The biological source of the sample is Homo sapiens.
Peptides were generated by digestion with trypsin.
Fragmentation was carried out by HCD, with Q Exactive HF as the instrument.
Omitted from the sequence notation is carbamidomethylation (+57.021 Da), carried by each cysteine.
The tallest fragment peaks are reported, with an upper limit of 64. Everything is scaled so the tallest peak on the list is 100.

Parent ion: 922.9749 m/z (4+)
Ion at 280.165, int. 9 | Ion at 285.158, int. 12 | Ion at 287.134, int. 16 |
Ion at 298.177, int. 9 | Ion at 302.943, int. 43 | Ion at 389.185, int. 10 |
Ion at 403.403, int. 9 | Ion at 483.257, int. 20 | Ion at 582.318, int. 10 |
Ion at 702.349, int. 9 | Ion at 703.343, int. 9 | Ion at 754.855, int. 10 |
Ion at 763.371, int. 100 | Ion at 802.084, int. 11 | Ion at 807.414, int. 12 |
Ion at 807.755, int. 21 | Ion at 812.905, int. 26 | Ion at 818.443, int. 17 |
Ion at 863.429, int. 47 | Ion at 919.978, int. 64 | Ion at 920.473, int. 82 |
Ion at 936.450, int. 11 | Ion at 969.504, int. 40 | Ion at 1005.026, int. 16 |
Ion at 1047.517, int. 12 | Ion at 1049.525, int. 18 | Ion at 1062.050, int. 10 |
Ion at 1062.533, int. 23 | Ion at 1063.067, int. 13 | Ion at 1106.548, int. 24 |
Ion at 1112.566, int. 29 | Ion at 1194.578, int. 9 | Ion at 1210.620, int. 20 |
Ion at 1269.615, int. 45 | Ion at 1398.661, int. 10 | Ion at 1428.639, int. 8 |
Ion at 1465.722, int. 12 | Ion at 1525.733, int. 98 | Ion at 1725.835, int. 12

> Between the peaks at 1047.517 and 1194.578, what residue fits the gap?
Gap 147.061: phenylalanine (F), residue mass 147.068.

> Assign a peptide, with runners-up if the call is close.
- MKEIAEAYLGYPVTNAVITVPAYFNDSQRQATK, probability 99%

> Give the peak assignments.
  280.165 internal PVT-H2O
  285.158 internal NAV
  287.134 internal TNA
  298.177 internal PVT
  389.185 b3
  483.257 internal PVTNA
  702.349 b6
  754.855 y13-NH3^2
  763.371 y13^2
  807.414 y22^3
  807.755 y22^3 isotope
  812.905 y14^2
  818.443 y7
  863.429 y15^2
  919.978 y16^2
  920.473 y16^2 isotope
  936.450 b8
  969.504 y17^2
  1005.026 y18^2
  1047.517 y9
  1049.525 b9
  1062.050 y19^2
  1106.548 b10
  1112.566 y20^2
  1194.578 y10
  1210.620 y22^2
  1269.615 b11
  1465.722 b13
  1525.733 y13
  1725.835 y15

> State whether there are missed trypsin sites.
The missed-cleavage count is 2, with no cut after K2 and R29.

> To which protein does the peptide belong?
Heat shock 70 kDa protein 1A (HSPA1A, P0DMV8), residues 127 to 159.

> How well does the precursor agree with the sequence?
With a calculated m/z of 922.9724, the error comes to +2.7 ppm.

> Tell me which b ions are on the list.
b3, b6, b8, b9, b10, b11 and b13.